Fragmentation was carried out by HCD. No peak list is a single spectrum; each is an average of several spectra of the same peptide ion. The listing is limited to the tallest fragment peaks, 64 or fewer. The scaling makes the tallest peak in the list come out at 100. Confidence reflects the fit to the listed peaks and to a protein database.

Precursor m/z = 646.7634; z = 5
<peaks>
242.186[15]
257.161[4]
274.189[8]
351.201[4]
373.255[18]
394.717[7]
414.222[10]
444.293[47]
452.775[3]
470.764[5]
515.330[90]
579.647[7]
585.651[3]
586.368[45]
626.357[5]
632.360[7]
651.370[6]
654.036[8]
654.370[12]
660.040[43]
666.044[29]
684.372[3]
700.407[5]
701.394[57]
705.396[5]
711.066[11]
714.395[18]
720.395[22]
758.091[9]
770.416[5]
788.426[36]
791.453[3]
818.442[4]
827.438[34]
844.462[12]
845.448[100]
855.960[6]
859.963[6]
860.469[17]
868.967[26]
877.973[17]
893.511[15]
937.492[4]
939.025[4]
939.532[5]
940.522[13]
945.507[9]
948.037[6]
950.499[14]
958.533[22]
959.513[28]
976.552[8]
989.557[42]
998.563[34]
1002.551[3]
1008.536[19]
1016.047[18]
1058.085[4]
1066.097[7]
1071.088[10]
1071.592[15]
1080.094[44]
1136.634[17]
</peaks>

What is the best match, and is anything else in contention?
KIPAHMIIIASHRPDITTYLLGSN[+0.9840]AAAVVR (confident, 99%)

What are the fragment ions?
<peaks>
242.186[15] b2
257.161[4] y2-17
274.189[8] y2
351.201[4] y7^2+
373.255[18] y3
394.717[7] y8^2+
414.222[10] y9-18^2+
444.293[47] y4
452.775[3] b8^2+
470.764[5] y10-18^2+
515.330[90] y5
579.647[7] unassigned
585.651[3] unassigned
586.368[45] y6
626.357[5] unassigned
632.360[7] b17^3+
651.370[6] unassigned
654.036[8] unassigned
654.370[12] unassigned
660.040[43] unassigned
666.044[29] b18^3+
684.372[3] y7-17
700.407[5] unassigned
701.394[57] y7
705.396[5] unassigned
711.066[11] unassigned
714.395[18] unassigned
720.395[22] b19^3+
758.091[9] b20^3+
770.416[5] y8-18
788.426[36] y8
791.453[3] b7
818.442[4] unassigned
827.438[34] y9-18
844.462[12] unassigned
845.448[100] y9
855.960[6] unassigned
859.963[6] unassigned
860.469[17] unassigned
868.967[26] unassigned
877.973[17] unassigned
893.511[15] unassigned
937.492[4] unassigned
939.025[4] b17-18^2+
939.532[5] b17-17^2+
940.522[13] y10-18
945.507[9] unassigned
948.037[6] b17^2+
950.499[14] unassigned
958.533[22] y10
959.513[28] unassigned
976.552[8] unassigned
989.557[42] b18-18^2+
998.563[34] b18^2+
1002.551[3] unassigned
1008.536[19] unassigned
1016.047[18] unassigned
1058.085[4] unassigned
1066.097[7] unassigned
1071.088[10] b19-18^2+
1071.592[15] b19-18^2+ iso1
1080.094[44] b19^2+
1136.634[17] b20^2+
</peaks>

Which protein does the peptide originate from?
Universal stress protein F (uspF, P37903), residues 105 to 134.